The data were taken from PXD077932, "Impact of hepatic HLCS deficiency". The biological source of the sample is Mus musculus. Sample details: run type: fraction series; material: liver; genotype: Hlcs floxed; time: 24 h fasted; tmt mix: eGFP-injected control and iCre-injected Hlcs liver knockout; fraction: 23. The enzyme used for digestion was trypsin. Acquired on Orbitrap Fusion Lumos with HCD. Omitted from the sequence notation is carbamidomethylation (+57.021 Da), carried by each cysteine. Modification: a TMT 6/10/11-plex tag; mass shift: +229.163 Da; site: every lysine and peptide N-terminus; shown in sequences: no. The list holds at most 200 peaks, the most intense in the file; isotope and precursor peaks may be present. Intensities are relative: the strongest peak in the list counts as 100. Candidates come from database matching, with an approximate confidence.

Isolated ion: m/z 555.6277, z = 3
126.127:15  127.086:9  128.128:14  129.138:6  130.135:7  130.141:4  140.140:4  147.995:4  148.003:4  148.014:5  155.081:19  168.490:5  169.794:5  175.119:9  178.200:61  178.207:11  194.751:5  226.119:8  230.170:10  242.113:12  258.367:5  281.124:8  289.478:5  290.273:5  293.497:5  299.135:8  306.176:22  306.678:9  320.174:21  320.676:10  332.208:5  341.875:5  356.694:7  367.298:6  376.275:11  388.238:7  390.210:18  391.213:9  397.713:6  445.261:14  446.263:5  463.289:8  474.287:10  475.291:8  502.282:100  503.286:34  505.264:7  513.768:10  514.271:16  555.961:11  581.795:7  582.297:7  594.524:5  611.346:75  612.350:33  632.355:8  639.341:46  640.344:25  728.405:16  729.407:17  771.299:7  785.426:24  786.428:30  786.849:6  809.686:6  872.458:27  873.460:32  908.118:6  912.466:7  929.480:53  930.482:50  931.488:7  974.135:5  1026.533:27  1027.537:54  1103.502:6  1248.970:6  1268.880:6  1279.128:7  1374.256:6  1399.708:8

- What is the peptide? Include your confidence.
  #1 SAGGHPGSGPQLGTGR [99%]

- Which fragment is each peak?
  126.127 reporter
127.086 int(PG-CO)
128.128 reporter
129.138 reporter
130.135 reporter
130.141 reporter
155.081 int(PG)
175.119 y1
226.119 int(PQ)
230.170 intact tag
242.113 int(PGS)
299.135 int(PGSG)
320.174 b5++
320.676 b5++ isotope
388.238 b2
390.210 y4
391.213 y4 isotope
445.261 b3
446.263 b3 isotope
474.287 a4
502.282 b4
503.286 b4 isotope
513.768 y11++
581.795 b11++
582.297 y12++
611.346 a5
612.350 a5 isotope
639.341 b5
640.344 b5 isotope
728.405 y7
785.426 y8
872.458 y9
929.480 y10
930.482 y10 isotope
931.488 y10 2nd isotope
1026.533 y11